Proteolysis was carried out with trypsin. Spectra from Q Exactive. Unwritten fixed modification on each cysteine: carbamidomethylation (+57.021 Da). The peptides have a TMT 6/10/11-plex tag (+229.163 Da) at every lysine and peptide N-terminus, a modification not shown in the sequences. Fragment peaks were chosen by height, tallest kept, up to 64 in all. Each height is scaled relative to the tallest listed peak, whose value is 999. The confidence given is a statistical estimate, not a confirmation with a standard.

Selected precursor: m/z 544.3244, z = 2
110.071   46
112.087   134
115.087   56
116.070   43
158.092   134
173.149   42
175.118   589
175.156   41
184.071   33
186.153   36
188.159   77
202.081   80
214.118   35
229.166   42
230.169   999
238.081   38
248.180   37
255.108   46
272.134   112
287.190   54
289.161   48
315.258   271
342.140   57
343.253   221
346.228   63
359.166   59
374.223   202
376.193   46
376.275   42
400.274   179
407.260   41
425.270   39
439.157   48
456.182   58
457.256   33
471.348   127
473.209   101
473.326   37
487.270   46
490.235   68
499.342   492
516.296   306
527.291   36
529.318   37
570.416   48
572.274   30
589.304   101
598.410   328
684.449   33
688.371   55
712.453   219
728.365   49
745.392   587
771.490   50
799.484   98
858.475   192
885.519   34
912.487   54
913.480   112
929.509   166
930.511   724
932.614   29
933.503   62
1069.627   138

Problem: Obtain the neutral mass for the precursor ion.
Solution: Using (m/z − 1.00728) × 2, the mass is 1086.634 Da.

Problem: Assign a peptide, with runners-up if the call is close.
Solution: IGVVNSNR
Reliability: 0.99

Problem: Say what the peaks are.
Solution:
112.087: imm(R-17)
158.092: y1-17
175.118: y1
184.071: int(NS-18)
202.081: int(NS)
214.118: int(VN)
230.169: cleaved tag
272.134: y2-17
289.161: y2
315.258: a1
343.253: b1
359.166: y3-17
376.193: y3
400.274: b2
471.348: a3
473.209: y4-17
490.235: y4
499.342: b3
570.416: a4
572.274: y5-17
589.304: y5
598.410: b4
688.371: y6
712.453: b5
728.365: y7-17
745.392: y7
771.490: a6
799.484: b6

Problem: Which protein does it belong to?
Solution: Lipocalin/cytosolic fatty-acid binding domain-containing protein (NEMVEDRAFT_v1g170611, A7SH61), residues 66 to 73.

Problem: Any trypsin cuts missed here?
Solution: It has none.

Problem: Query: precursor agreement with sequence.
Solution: The mass error is -0.6 ppm, as the calculated m/z is 544.3247.

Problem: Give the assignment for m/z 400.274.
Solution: The ion at m/z 400.274 is b2, corresponding to the first 2 residues (IG), charge 1+.